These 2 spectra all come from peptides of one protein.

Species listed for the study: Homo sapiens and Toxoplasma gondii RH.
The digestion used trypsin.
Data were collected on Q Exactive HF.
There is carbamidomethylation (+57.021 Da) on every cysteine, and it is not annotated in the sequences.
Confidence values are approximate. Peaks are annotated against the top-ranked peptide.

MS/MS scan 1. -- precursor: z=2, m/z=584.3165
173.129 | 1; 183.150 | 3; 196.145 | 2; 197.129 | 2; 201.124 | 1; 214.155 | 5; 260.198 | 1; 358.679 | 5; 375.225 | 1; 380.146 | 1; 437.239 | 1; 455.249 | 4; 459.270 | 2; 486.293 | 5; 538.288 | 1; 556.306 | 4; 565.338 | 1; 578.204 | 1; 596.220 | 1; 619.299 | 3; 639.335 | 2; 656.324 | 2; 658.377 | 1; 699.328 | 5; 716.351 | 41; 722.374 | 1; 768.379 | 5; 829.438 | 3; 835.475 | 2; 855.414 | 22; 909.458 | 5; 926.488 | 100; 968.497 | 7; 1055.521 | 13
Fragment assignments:
m/z 459.270: y4
m/z 619.299: y5 +C
m/z 716.351: y6 +P
m/z 358.679: y6^2
m/z 829.438: y7 +I
m/z 926.488: y8 +P
m/z 699.328: y6-NH3
m/z 909.458: y8-NH3
m/z 214.155: a2
First choice: QIPIPCGLNR, 90%
Apparently also in the isolation window: LSISETYDLK/2 at m/z 584.81, with b2 201.124, y2 260.198, y3 375.225, y4 538.288, y5 639.335, y6 768.379, y7 855.414, y8 968.497, y9 1055.521

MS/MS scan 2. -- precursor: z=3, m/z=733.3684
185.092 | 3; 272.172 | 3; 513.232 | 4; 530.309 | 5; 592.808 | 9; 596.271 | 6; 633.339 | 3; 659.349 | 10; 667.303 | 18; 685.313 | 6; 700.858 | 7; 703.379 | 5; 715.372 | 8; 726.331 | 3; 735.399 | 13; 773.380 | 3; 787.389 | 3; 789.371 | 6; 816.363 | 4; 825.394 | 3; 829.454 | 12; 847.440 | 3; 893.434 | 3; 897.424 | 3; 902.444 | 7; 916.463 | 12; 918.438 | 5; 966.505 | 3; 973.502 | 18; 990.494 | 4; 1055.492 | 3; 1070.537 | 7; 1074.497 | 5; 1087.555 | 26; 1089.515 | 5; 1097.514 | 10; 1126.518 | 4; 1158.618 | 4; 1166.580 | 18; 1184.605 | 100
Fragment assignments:
m/z 530.309: y4
m/z 659.349: y5 +E
m/z 829.454: y7 +GL
m/z 973.502: y9 +GS
m/z 1087.555: y10 +N
m/z 1184.605: y11 +P
m/z 592.808: y11^2
m/z 185.092: b2 +[Acetyl]-AA
m/z 513.232: b5 +AQE
m/z 685.313: b7 +TA
m/z 816.363: b8 +M
m/z 1070.537: y10-NH3
m/z 1166.580: y11-H2O
m/z 633.339: y12-H2O^2
m/z 596.271: b6-H2O
m/z 667.303: b7-H2O
m/z 897.424: b9-H2O
First choice: [Acetyl]-AAAQETAMVVPNGSGLELQNR, 99%

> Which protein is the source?
Major facilitator superfamily domain-containing protein (BN1205_011117, V4Z712, Toxoplasma gondii).

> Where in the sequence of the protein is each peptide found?
AAAQETAMVVPNGSGLELQNR (2-22), QIPIPCGLNR (69-78).

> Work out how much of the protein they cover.
31 of its 588 residues (5%).